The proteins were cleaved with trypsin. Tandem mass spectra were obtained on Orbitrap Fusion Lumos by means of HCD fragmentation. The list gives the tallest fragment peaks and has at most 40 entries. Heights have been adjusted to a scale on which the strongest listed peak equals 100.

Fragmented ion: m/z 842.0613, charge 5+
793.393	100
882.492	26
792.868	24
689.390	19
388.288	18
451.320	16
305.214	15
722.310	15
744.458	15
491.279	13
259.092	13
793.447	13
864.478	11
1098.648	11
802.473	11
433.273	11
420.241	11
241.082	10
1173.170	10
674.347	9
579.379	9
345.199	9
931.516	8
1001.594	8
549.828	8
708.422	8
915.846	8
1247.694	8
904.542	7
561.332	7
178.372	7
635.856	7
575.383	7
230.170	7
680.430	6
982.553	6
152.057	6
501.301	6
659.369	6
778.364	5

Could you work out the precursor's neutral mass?
The expression (m/z − 1.00728) × 5 evaluates to 4205.270 Da.

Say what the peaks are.
451.320 = y1 +K(+304.21) | 579.379 = y2 +Q | 708.422 = y3 +E | 904.542 = y5 +PV | 1001.594 = y6 +P | 501.301 = y6²⁺ | 1098.648 = y7 +P | 549.828 = y7²⁺ | 433.273 = b1 +(+304.21)-Q | 561.332 = b2 +Q | 689.390 = b3 +Q | 802.473 = b4 +L | 931.516 = b5 +E | 882.492 = b10²⁺ | 915.846 = b16³⁺ | 674.347 = y9-NH3²⁺ | 1173.170 = y16-H3PO4²⁺ | 575.383 = internal-AAK(+304.21) | 982.553 = internal-PPEPEK(+304.21) | 305.214 = intact tag

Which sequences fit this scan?
(+304.21)-QQQLEEEAAK(+304.21)PPEPEK(+304.21)PVS(+79.97)PPPVEQK(+304.21), secure

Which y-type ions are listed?
y1, y2, y3, y5, y6 and y7.

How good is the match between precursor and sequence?
The calculated m/z comes out at 842.0626, for an error of -1.6 ppm.

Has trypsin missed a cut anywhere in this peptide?
There are none.

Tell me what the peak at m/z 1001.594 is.
mz=1001.594; ion=y6; description=the last 6 residues (PPVEQK), charge 1+